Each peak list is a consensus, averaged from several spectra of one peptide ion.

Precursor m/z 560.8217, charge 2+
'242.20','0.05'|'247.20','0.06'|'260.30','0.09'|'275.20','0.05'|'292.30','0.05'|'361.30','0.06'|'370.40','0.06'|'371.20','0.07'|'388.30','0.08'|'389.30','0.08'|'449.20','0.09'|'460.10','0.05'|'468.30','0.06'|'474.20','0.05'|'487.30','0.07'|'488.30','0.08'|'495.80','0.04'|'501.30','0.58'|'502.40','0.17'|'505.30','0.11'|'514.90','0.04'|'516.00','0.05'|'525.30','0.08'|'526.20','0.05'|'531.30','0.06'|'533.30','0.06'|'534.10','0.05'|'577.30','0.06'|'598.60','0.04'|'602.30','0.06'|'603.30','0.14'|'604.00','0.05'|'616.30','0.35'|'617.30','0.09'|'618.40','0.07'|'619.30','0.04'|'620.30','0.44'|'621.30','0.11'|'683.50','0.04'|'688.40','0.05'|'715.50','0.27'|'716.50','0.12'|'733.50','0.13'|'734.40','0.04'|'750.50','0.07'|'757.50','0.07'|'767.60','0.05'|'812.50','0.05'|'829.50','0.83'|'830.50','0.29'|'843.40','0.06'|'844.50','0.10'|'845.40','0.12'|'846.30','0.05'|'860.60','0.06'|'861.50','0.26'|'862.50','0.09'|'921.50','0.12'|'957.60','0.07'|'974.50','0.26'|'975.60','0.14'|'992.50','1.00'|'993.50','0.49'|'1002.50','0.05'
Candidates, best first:
1. KYNVDIQIK	99%
Elemental formula: C51H85N13O15 | Calculated monoisotopic mass: 1119.6288 Da | Residues the ladder does not order: none
Fragment ions:
'242.20','0.05' (y2-H2O)|'247.20','0.06' (?)|'260.30','0.09' (y2)|'275.20','0.05' (b2-NH3)|'292.30','0.05' (b2)|'361.30','0.06' (?)|'370.40','0.06' (?)|'371.20','0.07' (y3-NH3)|'388.30','0.08' (y3)|'389.30','0.08' (?)|'449.20','0.09' (?)|'460.10','0.05' (?)|'468.30','0.06' (?)|'474.20','0.05' (?)|'487.30','0.07' (b4-H2O)|'488.30','0.08' (?)|'495.80','0.04' (?)|'501.30','0.58' (y4)|'502.40','0.17' (y4 isotope)|'505.30','0.11' (b4)|'514.90','0.04' (?)|'516.00','0.05' (?)|'525.30','0.08' (?)|'526.20','0.05' (?)|'531.30','0.06' (?)|'533.30','0.06' (?)|'534.10','0.05' (?)|'577.30','0.06' (?)|'598.60','0.04' (?)|'602.30','0.06' (b5-H2O)|'603.30','0.14' (b5-NH3)|'604.00','0.05' (?)|'616.30','0.35' (y5)|'617.30','0.09' (y5 isotope)|'618.40','0.07' (?)|'619.30','0.04' (?)|'620.30','0.44' (b5)|'621.30','0.11' (b5 isotope)|'683.50','0.04' (?)|'688.40','0.05' (?)|'715.50','0.27' (y6)|'716.50','0.12' (y6 isotope)|'733.50','0.13' (b6)|'734.40','0.04' (b6 isotope)|'750.50','0.07' (?)|'757.50','0.07' (?)|'767.60','0.05' (?)|'812.50','0.05' (y7-NH3)|'829.50','0.83' (y7)|'830.50','0.29' (y7 isotope)|'843.40','0.06' (b7-H2O)|'844.50','0.10' (b7-NH3)|'845.40','0.12' (?)|'846.30','0.05' (?)|'860.60','0.06' (?)|'861.50','0.26' (b7)|'862.50','0.09' (b7 isotope)|'921.50','0.12' (?)|'957.60','0.07' (b8-NH3)|'974.50','0.26' (b8)|'975.60','0.14' (b8 isotope)|'992.50','1.00' (y8)|'993.50','0.49' (y8 isotope)|'1002.50','0.05' (?)

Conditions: The sample was obtained from Escherichia coli. The technique used to fragment the peptides was CID. MS2 resolution: low (0.5 m/z tolerance).